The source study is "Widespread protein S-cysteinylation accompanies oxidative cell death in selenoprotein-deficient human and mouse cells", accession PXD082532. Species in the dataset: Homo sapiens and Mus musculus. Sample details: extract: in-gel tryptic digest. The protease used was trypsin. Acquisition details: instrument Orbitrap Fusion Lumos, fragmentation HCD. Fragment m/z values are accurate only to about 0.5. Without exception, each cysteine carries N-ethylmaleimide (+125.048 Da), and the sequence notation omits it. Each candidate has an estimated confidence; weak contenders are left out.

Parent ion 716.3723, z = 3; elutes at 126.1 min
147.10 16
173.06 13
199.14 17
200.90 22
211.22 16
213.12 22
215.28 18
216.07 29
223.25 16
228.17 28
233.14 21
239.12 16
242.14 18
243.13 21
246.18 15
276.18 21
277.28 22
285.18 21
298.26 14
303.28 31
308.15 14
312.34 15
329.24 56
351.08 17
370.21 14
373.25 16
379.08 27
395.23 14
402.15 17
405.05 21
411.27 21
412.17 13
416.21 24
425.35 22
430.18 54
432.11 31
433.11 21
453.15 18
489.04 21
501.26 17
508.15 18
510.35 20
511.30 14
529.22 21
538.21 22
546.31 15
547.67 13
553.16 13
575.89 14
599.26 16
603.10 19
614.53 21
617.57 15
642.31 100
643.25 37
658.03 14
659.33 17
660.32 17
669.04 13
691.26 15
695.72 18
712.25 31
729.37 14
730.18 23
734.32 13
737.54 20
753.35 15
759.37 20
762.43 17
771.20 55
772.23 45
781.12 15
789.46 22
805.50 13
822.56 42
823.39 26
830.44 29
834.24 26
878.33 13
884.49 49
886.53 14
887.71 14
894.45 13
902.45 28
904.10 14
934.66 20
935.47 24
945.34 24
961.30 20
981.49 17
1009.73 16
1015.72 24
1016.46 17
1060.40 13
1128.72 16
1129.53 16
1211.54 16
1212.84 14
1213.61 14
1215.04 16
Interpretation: [Acetyl]-FLEVQYLTGGLIEPDTPGR (0.75); alternatively none of these (0.25)
Measured neutral mass: 2146.095 Da
Matched peaks: b2-H2O = 285.18 | b2 = 303.28 | y3 = 329.24 | y4 = 430.18 | b3 = 432.11 | b10++ = 575.89 | y6 = 642.31 | y6 iso1 = 643.25 | b5 = 659.33 | b13++ or y7-H2O = 753.35 | y7 = 771.20 | b6 = 822.56 | b6 iso1 = 823.39 | y8 = 884.49 | b7 = 935.47